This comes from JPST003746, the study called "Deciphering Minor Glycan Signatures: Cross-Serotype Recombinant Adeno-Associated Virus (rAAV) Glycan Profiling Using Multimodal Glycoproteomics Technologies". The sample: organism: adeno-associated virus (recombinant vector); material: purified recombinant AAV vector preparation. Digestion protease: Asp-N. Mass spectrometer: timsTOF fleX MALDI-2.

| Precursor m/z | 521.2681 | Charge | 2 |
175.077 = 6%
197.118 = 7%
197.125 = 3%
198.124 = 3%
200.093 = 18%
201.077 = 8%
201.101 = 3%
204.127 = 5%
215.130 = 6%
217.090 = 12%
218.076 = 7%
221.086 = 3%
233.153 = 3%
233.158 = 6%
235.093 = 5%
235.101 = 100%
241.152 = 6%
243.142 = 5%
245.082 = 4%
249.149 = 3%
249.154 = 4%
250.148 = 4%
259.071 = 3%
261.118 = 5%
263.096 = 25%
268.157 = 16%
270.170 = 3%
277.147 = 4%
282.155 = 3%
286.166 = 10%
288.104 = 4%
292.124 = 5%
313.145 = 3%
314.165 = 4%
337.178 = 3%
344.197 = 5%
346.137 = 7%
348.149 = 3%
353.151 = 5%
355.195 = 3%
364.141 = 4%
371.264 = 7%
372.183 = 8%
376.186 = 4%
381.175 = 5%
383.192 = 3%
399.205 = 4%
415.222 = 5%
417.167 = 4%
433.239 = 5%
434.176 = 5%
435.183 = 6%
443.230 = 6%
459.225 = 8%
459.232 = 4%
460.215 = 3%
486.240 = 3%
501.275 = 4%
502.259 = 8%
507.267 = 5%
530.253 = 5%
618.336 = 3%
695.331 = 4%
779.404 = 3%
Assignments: no assignments
Peptide candidates: no confident match